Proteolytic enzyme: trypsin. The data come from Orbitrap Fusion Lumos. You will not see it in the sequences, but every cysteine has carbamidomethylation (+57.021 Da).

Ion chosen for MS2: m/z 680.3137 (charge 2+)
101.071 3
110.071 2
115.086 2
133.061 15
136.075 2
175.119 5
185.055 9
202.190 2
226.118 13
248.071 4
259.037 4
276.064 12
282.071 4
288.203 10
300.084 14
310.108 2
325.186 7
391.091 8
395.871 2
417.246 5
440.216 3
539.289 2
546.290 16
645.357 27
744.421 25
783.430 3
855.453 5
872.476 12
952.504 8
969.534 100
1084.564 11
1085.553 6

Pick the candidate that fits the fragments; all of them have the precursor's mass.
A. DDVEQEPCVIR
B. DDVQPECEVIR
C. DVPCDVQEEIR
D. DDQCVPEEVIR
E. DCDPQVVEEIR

E - DCDPQVVEEIR.

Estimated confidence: confident, 99%
Identified fragments: 175.119 y_1 | 288.203 y_2 | 417.246 y_3 | 546.290 y_4 | 645.357 y_5 | 744.421 y_6 | 872.476 y_7 | 969.534 y_8 | 1084.564 y_9 | 276.064 b_2 | 391.091 b_3 | 855.453 y_7-NH3 | 952.504 y_8-NH3 | 248.071 a_2 | 226.118 int PQ | 325.186 int PQV | 440.216 int DPQV | 101.071 imm Q